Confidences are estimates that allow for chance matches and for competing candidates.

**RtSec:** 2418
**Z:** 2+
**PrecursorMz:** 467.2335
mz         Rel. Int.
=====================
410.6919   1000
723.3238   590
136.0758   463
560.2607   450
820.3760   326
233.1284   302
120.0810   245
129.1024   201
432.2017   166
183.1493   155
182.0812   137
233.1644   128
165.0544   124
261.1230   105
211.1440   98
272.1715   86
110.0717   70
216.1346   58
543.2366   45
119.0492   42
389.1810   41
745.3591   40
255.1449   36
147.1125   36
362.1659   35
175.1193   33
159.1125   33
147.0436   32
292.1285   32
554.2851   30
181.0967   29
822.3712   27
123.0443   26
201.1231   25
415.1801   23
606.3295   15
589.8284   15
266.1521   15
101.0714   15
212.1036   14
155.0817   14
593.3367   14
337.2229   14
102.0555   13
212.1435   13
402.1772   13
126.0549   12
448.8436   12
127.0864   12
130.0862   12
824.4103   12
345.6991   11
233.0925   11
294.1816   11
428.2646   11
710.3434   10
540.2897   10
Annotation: 175.1193 is y1 | 272.1715 is y2 | 432.2017 is y3 | 560.2607 is y4 | 723.3238 is y5 | 362.1659 is y5++ | 820.3760 is y6 | 410.6919 is y6++ | 211.1440 is b2 | 255.1449 is y2-NH3 | 415.1801 is y3-NH3 | 543.2366 is y4-NH3 | 402.1772 is y6-NH3++ | 183.1493 is a2 | 233.1284 is int PY-CO | 261.1230 is int PY | 292.1285 is int YQ | 389.1810 is int PYQ | 101.0714 is imm(Q) | 136.0758 is imm(Y)
Possible identities:
#1 LPYQC(+57.02)PR - 99%
Mass error: -1.5 ppm
Intensity explained: 72%
Cleavages seen: 6 of 6
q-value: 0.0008
Protein match: Complement factor I (Cfi, Q61129)
Residues: 66-72
Organism: Mus musculus
Neutral mass: 932.452 Da
Order not fixed by the main ion series: none

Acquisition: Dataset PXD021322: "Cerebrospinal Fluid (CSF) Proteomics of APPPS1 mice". The sample material stems from Mus musculus. Sample details: material: cerebrospinal fluid; time: adult. Digestion enzyme: trypsin. Data were collected with HCD fragmentation on Q Exactive.